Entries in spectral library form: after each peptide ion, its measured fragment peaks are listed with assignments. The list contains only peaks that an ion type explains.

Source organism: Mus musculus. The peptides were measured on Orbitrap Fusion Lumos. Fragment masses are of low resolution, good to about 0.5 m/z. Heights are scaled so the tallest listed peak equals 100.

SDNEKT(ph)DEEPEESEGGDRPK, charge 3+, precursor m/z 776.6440
1) 129.12 (23) <y1-H2O>
2) 147.07 (19) <y1>
3) 175.09 (11) <a2>
4) 203.00 (10) <b2>
5) 244.12 (19) <y2>
6) 329.09 (9) <b6-H3PO4(2+)>
7) 400.38 (9) <y3>
8) 429.08 (13) <b4-NH3>
9) 572.39 (16) <y5>
10) 574.24 (9) <b5>
11) 601.07 (37) <y11(2+)>
12) 629.34 (40) <y6>
13) 630.33 (15) <y6 M+1>
14) 695.34 (100) <b19-H3PO4(3+)>
15) 758.39 (36) <y7>
16) 845.30 (22) <y8>
17) 846.41 (15) <y8 M+1>
18) 974.39 (12) <y9>
Chance of being right: 95%

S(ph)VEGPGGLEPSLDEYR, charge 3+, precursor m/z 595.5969
1) 136.08 (100) <immonium Y>
2) 175.06 (23) <y1>
3) 338.19 (17) <y2>
4) 355.13 (31) <b4-H3PO4>
5) 467.18 (17) <y3>
6) 582.23 (17) <y4>
7) 695.34 (16) <y5>
8) 782.35 (26) <y6>
9) 783.43 (10) <y6 M+1>
10) 879.43 (37) <y7>
11) 880.40 (18) <y7 M+1>
Chance of being right: 99%